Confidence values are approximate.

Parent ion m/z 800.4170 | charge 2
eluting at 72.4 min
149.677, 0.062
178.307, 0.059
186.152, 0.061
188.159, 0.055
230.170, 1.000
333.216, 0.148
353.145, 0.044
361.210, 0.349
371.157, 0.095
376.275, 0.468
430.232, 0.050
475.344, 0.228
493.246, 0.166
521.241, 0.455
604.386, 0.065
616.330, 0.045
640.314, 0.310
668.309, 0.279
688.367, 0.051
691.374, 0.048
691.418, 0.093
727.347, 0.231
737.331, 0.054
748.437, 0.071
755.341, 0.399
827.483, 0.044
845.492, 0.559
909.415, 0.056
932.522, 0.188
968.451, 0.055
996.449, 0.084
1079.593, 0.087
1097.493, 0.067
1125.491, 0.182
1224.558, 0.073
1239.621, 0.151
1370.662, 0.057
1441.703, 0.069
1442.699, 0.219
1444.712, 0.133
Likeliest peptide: (tmt)-MC(cam)FSPGSEVK(tmt), probability 99%
Formula: C64[13C]8H116N14[15N]2O20S2
Mass error: -0.5 ppm
Matched intensity: 86%
Bond coverage: 9 of 9
Protein: Galectin-2 (Lgals2, Q9CQW5)
Position in protein: 74-83
Taxon: Mus musculus
Precursor neutral mass: 1598.819 Da
Annotation:
| m/z | ion |
|---|---|
| 230.170 | whole tag |
| 845.492 | y6+ |
| 376.275 | y1+ |
| 521.241 | b2+ |
| 755.341 | b4+ |
| 361.210 | b1+ |
| 640.314 | a3+ |
| 668.309 | b3+ |
| 727.347 | a4+ |
| 475.344 | y2+ |
| 932.522 | y7+ |
| 1125.491 | b8+ |
| 493.246 | a2+ |
| 1239.621 | y9+ |
| 333.216 | a1+ |
| 371.157 | internal PGSE |
| 691.418 | y4+ |
| 1079.593 | y8+ |
| 996.449 | b7+ |
| 1224.558 | b9+ |
| 748.437 | y5+ |
| 1097.493 | a8+ |
| 604.386 | y3+ |
| 909.415 | b6+ |
| 968.451 | a7+ |
| 737.331 | b4-H2O+ |
| 827.483 | y6-H2O+ |

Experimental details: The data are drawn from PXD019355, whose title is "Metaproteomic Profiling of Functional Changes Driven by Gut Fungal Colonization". The sample material stems from Mus musculus. Conditions of this sample: material: jejunal tissue. The proteins had been digested by trypsin. The measurements used Orbitrap Fusion Lumos as the mass spectrometer and HCD for fragmentation.